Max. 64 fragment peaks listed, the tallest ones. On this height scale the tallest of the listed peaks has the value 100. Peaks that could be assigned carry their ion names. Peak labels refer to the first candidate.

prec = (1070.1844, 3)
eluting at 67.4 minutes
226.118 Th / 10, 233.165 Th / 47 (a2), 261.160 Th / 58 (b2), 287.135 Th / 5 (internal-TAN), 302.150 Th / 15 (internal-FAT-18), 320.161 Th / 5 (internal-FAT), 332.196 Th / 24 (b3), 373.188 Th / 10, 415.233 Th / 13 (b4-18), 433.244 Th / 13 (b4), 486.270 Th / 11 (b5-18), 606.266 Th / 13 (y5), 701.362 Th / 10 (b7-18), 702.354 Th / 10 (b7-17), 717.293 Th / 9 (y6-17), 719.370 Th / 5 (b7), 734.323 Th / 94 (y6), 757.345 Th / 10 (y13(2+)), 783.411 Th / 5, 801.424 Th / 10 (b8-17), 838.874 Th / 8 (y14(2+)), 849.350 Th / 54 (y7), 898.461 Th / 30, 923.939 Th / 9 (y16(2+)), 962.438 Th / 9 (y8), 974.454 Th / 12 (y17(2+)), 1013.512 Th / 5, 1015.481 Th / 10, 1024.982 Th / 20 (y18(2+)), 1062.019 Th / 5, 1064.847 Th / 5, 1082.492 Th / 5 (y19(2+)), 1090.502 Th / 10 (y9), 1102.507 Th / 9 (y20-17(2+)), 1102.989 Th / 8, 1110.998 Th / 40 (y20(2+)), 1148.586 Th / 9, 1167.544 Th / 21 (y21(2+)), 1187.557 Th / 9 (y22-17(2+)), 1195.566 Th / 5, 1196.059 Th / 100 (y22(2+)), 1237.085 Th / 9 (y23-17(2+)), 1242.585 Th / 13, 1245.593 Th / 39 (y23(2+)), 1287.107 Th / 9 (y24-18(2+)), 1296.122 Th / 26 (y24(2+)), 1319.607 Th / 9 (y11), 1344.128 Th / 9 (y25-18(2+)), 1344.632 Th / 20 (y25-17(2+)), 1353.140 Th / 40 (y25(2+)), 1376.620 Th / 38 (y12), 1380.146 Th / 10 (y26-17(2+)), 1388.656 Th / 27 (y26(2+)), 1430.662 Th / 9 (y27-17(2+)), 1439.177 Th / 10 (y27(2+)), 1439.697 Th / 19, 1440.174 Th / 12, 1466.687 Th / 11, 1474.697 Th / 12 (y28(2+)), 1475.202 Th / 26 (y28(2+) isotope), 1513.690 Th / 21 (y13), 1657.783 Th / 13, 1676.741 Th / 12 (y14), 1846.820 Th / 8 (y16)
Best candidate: LFATANTVGLGDTTGLYHGTQQIN[Deamidated]QGQMDR, 99%
PTMs: deamidation on N24; Formula: C136H214N40O48S; Calculated mass: 3207.5255 Da; Bonds covered: 22 of 29; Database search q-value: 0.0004; Source protein: Cobaltochelatase subunit CobS (Pden_2189, A1B437); Position in protein: 177-206; Neutral mass: 3207.531 Da; Order not fixed by the main ion series: L1-F2, G15-L16, T20-Q21, G26-R30

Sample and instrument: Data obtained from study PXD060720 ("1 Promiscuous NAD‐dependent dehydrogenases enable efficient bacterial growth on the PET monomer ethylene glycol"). Sample: Paracoccus denitrificans SD1. Experimental condition: material: cells. Cleavage enzyme: trypsin. Instrument: Orbitrap Exploris 480; fragmentation: HCD.